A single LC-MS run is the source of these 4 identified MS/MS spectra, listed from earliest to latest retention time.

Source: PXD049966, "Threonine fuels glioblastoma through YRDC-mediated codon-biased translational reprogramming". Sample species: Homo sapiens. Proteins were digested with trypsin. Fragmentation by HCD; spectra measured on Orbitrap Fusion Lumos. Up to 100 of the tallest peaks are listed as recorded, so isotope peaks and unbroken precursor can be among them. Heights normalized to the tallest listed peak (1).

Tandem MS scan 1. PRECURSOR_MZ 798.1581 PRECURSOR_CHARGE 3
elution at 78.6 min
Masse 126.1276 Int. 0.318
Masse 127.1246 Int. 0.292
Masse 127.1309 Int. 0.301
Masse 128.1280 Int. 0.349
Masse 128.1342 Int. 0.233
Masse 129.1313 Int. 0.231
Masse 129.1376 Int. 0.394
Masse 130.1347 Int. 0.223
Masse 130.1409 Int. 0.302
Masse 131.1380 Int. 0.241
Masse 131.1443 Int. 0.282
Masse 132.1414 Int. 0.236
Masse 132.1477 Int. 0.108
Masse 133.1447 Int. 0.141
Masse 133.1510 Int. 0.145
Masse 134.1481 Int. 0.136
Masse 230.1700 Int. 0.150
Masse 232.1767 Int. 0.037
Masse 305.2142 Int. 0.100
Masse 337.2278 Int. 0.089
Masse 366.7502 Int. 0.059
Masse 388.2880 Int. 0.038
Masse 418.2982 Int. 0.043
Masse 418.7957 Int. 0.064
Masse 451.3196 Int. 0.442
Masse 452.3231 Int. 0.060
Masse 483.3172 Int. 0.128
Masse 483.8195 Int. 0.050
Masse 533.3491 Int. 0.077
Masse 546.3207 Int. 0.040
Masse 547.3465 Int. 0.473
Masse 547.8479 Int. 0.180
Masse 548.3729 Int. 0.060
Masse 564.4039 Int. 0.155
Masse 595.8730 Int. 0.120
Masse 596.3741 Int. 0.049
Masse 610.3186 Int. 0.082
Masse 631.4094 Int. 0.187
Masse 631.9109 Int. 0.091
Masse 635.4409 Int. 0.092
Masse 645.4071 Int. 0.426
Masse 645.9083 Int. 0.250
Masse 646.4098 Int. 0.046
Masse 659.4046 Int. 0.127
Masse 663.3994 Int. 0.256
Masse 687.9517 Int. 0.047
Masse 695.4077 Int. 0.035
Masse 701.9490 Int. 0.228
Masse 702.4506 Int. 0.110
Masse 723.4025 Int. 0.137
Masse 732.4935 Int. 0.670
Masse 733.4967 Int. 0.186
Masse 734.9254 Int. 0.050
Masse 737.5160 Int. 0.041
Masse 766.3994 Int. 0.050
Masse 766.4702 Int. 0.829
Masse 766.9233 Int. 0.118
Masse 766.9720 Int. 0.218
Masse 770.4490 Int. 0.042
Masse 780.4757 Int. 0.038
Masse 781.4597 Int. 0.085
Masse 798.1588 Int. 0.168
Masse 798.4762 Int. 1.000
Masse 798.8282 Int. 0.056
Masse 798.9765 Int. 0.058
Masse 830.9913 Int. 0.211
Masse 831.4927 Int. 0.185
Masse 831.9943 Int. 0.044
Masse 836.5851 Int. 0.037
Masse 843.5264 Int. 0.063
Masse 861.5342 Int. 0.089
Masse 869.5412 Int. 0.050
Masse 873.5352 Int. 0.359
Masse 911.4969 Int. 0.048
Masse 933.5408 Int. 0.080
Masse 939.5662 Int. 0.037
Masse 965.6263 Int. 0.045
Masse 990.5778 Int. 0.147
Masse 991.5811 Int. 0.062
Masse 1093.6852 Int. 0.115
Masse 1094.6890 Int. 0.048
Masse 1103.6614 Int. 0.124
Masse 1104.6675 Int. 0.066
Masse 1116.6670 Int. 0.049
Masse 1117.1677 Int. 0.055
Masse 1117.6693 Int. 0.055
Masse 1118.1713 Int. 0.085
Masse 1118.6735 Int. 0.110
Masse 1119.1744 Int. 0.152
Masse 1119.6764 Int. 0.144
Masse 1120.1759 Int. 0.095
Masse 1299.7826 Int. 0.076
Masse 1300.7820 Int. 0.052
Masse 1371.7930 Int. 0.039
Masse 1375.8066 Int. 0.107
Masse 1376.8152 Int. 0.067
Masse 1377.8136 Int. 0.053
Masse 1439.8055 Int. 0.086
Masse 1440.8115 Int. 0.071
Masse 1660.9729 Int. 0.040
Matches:
1. (tmtpro)-K(tmtpro)VEQPVIEEPALK(tmtpro) | very strong, 99%
Precursor error: -1.4 ppm | Order not shown by the fragments: none
Assigned peaks:
- 766.47: b8++
- 732.49: y4
- 547.35: b4++
- 451.32: y1
- 645.41: b6++
- 129.14: tag reporter
- 128.13: tag reporter
- 126.13: tag reporter
- 130.14: tag reporter
- 127.13: tag reporter
- 127.12: tag reporter
- 131.14: tag reporter
- 645.91: b6++ isotope
- 131.14: tag reporter
- 132.14: tag reporter
- 128.13: tag reporter
- 129.13: tag reporter
- 701.95: b7++
- 130.13: tag reporter
- 766.97: b8++ isotope
- 830.99: b9++
- 733.50: y4 isotope
- 831.49: b9++ isotope
- 547.85: b4++ isotope
- 798.16: p+++
- 564.40: y2
- 990.58: y6
- 133.15: tag reporter
- 133.14: tag reporter
- 134.15: tag reporter
- 483.32: b3++
- 1103.66: y7
- 595.87: b5++
- 1093.69: b4
- 702.45: b7++ isotope
- 132.15: tag reporter
- 305.21: tag ion
- 635.44: y3
- 861.53: y5
- 1299.78: y9
- 1104.67: y7 isotope
- 418.80: b2++
- 843.53: y5-H2O
- 991.58: y6 isotope
- 452.32: y1 isotope
- 366.75: y4++
- 1300.78: y9 isotope
- 483.82: b3++ isotope
- 596.37: b5++ isotope
- 1094.69: b4 isotope
- 646.41: b6++ 2nd isotope
- 965.63: b3
- 831.99: b9++ 2nd isotope
- 737.52: b1
- 1660.97: b9
- 836.59: b2

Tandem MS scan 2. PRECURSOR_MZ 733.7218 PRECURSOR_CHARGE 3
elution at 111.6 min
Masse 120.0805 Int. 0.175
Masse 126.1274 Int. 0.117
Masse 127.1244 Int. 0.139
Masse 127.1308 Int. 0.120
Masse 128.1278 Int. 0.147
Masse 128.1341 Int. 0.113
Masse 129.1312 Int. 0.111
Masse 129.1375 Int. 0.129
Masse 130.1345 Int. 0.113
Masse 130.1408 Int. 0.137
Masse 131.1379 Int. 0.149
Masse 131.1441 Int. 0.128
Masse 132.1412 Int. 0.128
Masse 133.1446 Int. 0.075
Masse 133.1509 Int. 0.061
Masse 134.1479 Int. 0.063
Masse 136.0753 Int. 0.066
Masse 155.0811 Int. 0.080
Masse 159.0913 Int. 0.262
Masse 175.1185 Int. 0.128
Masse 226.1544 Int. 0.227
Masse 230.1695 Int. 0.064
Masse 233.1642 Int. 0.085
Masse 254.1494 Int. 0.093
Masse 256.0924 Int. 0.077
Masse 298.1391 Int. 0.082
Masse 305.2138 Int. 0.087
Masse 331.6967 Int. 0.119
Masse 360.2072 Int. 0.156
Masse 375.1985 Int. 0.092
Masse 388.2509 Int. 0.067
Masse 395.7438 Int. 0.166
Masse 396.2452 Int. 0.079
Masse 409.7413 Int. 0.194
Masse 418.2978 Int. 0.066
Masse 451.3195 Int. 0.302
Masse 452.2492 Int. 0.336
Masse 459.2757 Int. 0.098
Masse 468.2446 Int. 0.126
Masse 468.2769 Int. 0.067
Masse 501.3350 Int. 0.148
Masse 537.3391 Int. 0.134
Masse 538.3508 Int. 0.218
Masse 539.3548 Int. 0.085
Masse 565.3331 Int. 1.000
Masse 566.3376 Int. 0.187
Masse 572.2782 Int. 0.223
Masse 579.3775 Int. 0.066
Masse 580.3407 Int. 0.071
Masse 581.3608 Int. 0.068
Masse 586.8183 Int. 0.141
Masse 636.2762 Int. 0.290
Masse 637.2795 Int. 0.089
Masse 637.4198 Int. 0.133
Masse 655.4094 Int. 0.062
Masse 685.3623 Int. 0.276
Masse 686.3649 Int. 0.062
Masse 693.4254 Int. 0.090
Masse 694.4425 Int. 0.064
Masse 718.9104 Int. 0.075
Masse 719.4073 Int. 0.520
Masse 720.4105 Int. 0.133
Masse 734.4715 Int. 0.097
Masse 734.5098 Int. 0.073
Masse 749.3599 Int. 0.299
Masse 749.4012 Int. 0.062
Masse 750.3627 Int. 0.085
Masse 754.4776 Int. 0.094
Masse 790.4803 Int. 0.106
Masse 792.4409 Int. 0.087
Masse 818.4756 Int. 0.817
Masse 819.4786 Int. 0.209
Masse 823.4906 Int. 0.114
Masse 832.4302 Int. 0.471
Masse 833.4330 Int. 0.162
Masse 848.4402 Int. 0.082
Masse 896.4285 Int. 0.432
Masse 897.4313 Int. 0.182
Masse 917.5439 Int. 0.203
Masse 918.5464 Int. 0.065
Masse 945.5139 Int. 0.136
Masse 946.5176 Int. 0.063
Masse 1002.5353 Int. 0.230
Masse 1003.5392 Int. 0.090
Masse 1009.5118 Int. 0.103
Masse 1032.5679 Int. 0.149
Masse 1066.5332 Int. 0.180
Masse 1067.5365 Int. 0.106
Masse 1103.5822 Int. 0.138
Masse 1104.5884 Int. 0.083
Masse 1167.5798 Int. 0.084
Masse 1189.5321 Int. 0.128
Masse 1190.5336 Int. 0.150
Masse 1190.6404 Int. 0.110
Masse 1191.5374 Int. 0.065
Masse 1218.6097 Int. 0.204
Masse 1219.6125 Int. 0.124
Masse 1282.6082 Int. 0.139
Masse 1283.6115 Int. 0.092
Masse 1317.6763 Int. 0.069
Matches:
1. (tmtpro)-M(ox)IPGVVDTGLFINM(ox)AER | very strong, 99%
Precursor error: +1.6 ppm | Order not shown by the fragments: P3-G4, N13-M14, A15-E16
Assigned peaks:
- 565.33: b2
- 818.48: b5
- 719.41: b4
- 832.43: y7-CH4SO
- 896.43: y7
- 452.25: b1
- 749.36: y6
- 636.28: y5
- 685.36: y6-CH4SO
- 1002.54: y9-CH4SO
- 572.28: y5-CH4SO
- 819.48: b5 isotope
- 1218.61: y11-CH4SO
- 917.54: b6
- 566.34: b2 isotope
- 897.43: y7 isotope
- 1066.53: y9
- 120.08: F immonium
- 833.43: y7-CH4SO isotope
- 131.14: tag reporter
- 1032.57: b7
- 501.34: b2-CH4SO
- 128.13: tag reporter
- 127.12: tag reporter
- 1282.61: y11
- 1103.58: y10-CH4SO
- 130.14: tag reporter
- 945.51: y8-CH4SO
- 537.34: a2
- 720.41: b4 isotope
- 129.14: tag reporter
- 132.14: tag reporter
- 175.12: y1
- 131.14: tag reporter
- 468.24: internal PGVVD
- 1219.61: y11-CH4SO isotope
- 127.13: tag reporter
- 126.13: tag reporter
- 128.13: tag reporter
- 130.13: tag reporter
- 129.13: tag reporter
- 1190.64: b9
- 790.48: a5
- 1067.54: y9 isotope
- 1009.51: y8
- 754.48: b5-CH4SO
- 254.15: internal PGV
- 1283.61: y11 isotope
- 375.20: y3
- 1003.54: y9-CH4SO isotope
- 637.28: y5 isotope
- 305.21: tag ion
- 750.36: y6 isotope
- 1167.58: y10
- 1104.59: y10-CH4SO isotope
- 155.08: internal PG
- 133.14: tag reporter
- 1317.68: y12-CH4SO
- 918.55: b6 isotope
- 946.52: y8-CH4SO isotope
- 134.15: tag reporter
- 686.36: y6-CH4SO isotope
- 655.41: b4-CH4SO
- 133.15: tag reporter

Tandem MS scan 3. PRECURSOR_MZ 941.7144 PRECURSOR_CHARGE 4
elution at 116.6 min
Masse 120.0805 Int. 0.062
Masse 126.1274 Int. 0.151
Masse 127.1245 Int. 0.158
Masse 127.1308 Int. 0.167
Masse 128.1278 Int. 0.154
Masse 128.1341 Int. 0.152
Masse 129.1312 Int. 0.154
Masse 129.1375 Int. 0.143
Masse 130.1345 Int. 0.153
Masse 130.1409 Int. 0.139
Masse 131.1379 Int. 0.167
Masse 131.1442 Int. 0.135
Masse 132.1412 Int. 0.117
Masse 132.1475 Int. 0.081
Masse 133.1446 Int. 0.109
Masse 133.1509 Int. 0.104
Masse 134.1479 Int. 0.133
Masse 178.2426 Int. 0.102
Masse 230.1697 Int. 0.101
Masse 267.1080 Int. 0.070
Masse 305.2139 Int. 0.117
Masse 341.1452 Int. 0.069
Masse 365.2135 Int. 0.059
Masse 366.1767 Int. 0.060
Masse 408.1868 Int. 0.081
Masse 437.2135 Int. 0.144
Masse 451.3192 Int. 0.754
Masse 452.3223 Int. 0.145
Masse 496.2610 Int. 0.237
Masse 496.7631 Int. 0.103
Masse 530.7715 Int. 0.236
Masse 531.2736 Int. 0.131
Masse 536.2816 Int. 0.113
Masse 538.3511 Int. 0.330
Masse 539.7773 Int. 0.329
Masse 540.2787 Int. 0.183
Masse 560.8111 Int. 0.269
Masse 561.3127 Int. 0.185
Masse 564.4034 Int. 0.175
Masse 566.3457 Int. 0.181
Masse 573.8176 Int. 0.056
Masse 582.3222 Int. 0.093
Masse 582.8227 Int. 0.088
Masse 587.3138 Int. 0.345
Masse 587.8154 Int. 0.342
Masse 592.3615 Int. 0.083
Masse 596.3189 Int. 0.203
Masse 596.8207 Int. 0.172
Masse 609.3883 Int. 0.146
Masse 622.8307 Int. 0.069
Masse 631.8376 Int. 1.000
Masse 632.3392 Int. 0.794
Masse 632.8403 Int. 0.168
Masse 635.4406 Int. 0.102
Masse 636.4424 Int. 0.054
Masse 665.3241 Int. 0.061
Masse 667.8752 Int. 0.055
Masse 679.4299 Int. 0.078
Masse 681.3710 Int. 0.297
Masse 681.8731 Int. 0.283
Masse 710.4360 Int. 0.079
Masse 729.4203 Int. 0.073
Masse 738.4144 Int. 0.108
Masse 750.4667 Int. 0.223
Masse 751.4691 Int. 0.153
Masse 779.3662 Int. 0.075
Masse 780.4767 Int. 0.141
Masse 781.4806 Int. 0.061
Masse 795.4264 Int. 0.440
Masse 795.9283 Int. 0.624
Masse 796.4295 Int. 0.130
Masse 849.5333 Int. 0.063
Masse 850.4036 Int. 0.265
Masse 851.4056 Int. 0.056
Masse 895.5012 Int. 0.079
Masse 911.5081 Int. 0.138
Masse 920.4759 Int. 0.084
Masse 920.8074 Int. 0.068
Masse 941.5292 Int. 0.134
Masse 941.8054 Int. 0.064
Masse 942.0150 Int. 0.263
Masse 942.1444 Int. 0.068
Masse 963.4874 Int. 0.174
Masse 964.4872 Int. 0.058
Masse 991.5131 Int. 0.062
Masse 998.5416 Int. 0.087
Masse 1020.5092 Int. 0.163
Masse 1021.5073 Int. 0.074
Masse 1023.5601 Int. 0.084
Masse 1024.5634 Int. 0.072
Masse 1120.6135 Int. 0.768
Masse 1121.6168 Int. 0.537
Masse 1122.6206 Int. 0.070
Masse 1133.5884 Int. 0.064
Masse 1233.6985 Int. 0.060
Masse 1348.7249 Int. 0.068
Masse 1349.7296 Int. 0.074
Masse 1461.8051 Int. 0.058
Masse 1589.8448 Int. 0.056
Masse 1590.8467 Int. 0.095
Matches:
1. (ac)-SHVAVENALGLDQQFAGLDLNSSDNQSGGSTASK(tmtpro) | very strong, 99%
Precursor error: +0.7 ppm | Order not shown by the fragments: S1-H2, D12-Q26, G28-S30
Assigned peaks:
- 451.32: y1
- 538.35: y2
- 850.40: b8
- 963.49: b9
- 127.13: tag reporter
- 131.14: tag reporter
- 1020.51: b10
- 127.12: tag reporter
- 129.13: tag reporter
- 128.13: tag reporter
- 130.13: tag reporter
- 128.13: tag reporter
- 126.13: tag reporter
- 609.39: y3
- 452.32: y1 isotope
- 437.21: b4
- 129.14: tag reporter
- 130.14: tag reporter
- 911.51: y7
- 131.14: tag reporter
- 134.15: tag reporter
- 305.21: tag ion
- 132.14: tag reporter
- 536.28: b5
- 133.14: tag reporter
- 133.15: tag reporter
- 998.54: y8
- 592.36: y3-NH3
- 132.15: tag reporter
- 710.44: y4
- 779.37: b7
- 1021.51: b10 isotope
- 267.11: b2
- 1133.59: b11
- 120.08: F immonium
- 665.32: b6
- 366.18: b3
- 964.49: b9 isotope
- 851.41: b8 isotope
Further peaks fit a co-eluting peptide: (tmtpro)-SVTHFDSLAVIDIPGADTLDK(tmtpro), charge 3, m/z 941.52; its peaks: y2 566.35, y3 679.43, b4 729.42, y4 780.48, y5 895.50, b6 991.51, y7 1023.56, y8 1120.61, y9 1233.70, y10 1348.72, y11 1461.81, b12 1589.84

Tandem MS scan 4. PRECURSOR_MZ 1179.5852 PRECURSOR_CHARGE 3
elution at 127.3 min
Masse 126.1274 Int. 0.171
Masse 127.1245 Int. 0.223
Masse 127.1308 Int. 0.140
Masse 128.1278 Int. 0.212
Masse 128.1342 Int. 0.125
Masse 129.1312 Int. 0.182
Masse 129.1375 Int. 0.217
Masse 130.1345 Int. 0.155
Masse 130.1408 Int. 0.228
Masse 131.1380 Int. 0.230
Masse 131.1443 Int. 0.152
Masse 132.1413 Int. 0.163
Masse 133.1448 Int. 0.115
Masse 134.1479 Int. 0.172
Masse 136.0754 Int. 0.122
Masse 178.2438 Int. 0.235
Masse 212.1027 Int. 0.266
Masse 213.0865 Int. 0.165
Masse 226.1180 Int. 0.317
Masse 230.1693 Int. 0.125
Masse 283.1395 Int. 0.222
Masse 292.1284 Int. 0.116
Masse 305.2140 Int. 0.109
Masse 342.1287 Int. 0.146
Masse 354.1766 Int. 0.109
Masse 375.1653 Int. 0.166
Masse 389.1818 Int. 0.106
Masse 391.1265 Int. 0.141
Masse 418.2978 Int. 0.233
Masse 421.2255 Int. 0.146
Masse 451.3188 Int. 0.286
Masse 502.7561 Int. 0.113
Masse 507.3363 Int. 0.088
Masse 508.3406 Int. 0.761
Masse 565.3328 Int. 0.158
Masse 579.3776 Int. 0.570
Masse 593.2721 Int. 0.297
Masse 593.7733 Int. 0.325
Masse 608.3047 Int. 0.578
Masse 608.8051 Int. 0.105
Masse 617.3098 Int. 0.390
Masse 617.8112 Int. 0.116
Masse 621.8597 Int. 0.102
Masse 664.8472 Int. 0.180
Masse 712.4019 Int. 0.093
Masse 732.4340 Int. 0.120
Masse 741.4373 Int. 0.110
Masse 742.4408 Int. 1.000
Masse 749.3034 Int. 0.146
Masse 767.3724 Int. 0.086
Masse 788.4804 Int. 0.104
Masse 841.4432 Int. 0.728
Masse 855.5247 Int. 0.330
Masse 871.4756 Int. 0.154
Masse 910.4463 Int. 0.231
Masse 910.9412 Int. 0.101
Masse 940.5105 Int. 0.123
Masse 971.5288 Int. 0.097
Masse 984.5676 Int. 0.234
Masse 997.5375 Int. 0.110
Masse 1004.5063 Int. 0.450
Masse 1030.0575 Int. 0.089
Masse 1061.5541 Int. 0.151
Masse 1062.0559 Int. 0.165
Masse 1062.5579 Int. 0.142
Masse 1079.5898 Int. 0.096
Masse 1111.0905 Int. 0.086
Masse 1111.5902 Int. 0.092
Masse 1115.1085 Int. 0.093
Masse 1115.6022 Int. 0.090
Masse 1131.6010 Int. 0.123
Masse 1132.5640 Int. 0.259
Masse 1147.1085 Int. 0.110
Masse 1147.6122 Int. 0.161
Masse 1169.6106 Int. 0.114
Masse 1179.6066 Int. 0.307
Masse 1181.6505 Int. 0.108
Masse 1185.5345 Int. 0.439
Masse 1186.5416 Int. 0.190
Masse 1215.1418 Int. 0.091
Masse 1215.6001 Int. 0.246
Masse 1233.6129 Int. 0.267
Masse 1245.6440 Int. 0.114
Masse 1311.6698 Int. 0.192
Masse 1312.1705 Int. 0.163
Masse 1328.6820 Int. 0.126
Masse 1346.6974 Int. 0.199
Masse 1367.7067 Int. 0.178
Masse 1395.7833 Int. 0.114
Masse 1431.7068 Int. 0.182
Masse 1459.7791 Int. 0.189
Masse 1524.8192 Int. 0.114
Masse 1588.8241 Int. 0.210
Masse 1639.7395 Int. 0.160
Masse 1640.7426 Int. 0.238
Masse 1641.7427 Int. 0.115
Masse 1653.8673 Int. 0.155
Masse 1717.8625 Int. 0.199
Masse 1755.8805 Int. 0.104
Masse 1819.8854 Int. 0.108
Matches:
1. (tmtpro)-LM(ox)FEYQTLLEEPQYGENM(ox)EIYAGK(tmtpro) | very strong, 99%
Precursor error: -1.4 ppm | Order not shown by the fragments: P12-Y14, G15-E16
Assigned peaks:
- 742.44: y4
- 508.34: y2
- 841.44: b4
- 579.38: y3
- 1004.51: b5
- 855.52: y5
- 226.12: internal PQ
- 451.32: y1
- 1233.61: b7
- 1132.56: b6
- 1215.60: b7-H2O
- 984.57: y6
- 418.30: b1
- 910.45: y13++
- 131.14: tag reporter
- 130.14: tag reporter
- 127.12: tag reporter
- 129.14: tag reporter
- 128.13: tag reporter
- 1588.82: b10
- 1346.70: b8
- 1717.86: b11
- 1459.78: b9
- 129.13: tag reporter
- 1431.71: y10
- 1367.71: y10-CH4SO
- 134.15: tag reporter
- 126.13: tag reporter
- 132.14: tag reporter
- 565.33: b2
- 1653.87: b11-CH4SO
- 130.13: tag reporter
- 131.14: tag reporter
- 391.13: internal ENM(ox)
- 127.13: tag reporter
- 1328.68: b8-H2O
- 128.13: tag reporter
- 1131.60: y7
- 940.51: b5-CH4SO
- 136.08: Y immonium
- 292.13: internal YQ
- 133.14: tag reporter
- 1245.64: y8
- 1169.61: b7-CH4SO
- 1524.82: b10-CH4SO
- 1395.78: b9-CH4SO
- 305.21: tag ion
- 1819.89: y13
- 1181.65: y8-CH4SO
- 389.18: internal PQY
- 1755.88: y13-CH4SO
- 910.94: y13++ isotope
- 712.40: b3